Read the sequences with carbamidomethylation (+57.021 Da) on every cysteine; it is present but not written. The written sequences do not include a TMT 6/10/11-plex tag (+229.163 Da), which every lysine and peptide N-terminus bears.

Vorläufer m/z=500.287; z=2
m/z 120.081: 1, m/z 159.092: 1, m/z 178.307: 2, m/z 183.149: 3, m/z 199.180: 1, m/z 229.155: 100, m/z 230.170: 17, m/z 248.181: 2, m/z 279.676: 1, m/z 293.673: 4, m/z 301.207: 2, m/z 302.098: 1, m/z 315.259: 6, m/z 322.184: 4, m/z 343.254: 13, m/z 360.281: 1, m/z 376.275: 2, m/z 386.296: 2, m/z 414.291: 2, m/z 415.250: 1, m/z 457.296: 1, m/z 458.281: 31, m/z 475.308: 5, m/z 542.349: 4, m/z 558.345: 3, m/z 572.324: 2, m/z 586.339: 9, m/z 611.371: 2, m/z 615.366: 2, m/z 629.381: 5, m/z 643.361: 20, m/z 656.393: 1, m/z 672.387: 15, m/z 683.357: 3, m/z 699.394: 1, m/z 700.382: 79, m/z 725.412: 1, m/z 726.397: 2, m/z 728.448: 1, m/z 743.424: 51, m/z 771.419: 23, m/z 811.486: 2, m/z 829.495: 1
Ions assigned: {"y(2) +PL": 229.155, "b(1) +L": 343.254, "b(2) +D": 458.281, "b(3) +Q": 586.339, "b(4) +G": 643.361, "b(5) +G": 700.382, "b(6) +A": 771.419, "b(5)-NH3": 683.357, "a(1)": 315.259, "a(3)": 558.345, "a(4)": 615.366, "a(5)": 672.387, "a(6)": 743.424, "whole tag": 230.170}
Best hit: LDQGGAPL [firm]
Modifications: only the fixed ones
Molecular formula: C41[13C]4H75N10[15N]O14
Calculated monoisotopic mass: 998.5600 Da
Share of listed intensity explained: 86%
Protein: Fructose-bisphosphate aldolase B (Aldob, Q91Y97)
Location: 109-116
Precursor neutral mass: 998.559 Da
Specificity: one end was not made by the enzyme
Residues whose order the peaks leave open: P7-L8

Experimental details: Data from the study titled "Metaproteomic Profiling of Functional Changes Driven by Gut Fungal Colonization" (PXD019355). The sample material stems from Mus musculus. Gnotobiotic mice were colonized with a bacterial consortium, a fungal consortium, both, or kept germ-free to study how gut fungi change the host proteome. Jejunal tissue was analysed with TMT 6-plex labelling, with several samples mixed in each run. Experimental condition: material: jejunal tissue. The enzyme used for digestion was trypsin. MS/MS on Orbitrap Fusion Lumos, fragmentation by HCD.